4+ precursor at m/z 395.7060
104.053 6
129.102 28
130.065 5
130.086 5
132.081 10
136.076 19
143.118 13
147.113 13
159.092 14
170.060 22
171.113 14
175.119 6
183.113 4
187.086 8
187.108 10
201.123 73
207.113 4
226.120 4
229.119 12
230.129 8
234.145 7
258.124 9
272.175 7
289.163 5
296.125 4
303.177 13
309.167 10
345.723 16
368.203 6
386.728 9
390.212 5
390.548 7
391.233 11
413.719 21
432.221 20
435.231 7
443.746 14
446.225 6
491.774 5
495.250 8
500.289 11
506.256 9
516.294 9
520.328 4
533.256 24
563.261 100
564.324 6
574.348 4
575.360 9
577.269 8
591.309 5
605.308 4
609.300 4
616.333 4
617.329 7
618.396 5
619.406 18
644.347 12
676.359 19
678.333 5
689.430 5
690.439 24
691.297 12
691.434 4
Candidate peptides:
1. SFKDLYGNSQHRK (prob. 0.90)
Chemical formula: C69H106N22O21 | Share of listed intensity explained: 15% | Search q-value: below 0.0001 | Protein: Co-chaperone DjlA N-terminal domain-containing protein (Celly_1748, F0RBF0) | Residues: 2-14 | Measured neutral mass: 1578.795 Da | Residues whose order the peaks leave open: S1-K3, G7-R12
Labelled peaks: 129.102 [y1-H2O], 130.086 [y1-NH3], 136.076 [immonium Y], 147.113 [y1], 207.113 [a2], 368.203 [y9 3+], 413.719 [y7 2+], 495.250 [y8 2+], 591.309 [b5], 609.300 [y10 2+]

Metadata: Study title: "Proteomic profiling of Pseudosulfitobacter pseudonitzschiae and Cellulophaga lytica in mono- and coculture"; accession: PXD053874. Organisms in this study: Cellulophaga lytica and Pseudosulfitobacter pseudonitzschiae. Sample details: material: cells from agar colonies; medium: RMAR agar (1.2% agar). Digestion: trypsin. Instrument: Orbitrap Exploris 480; fragmentation: HCD.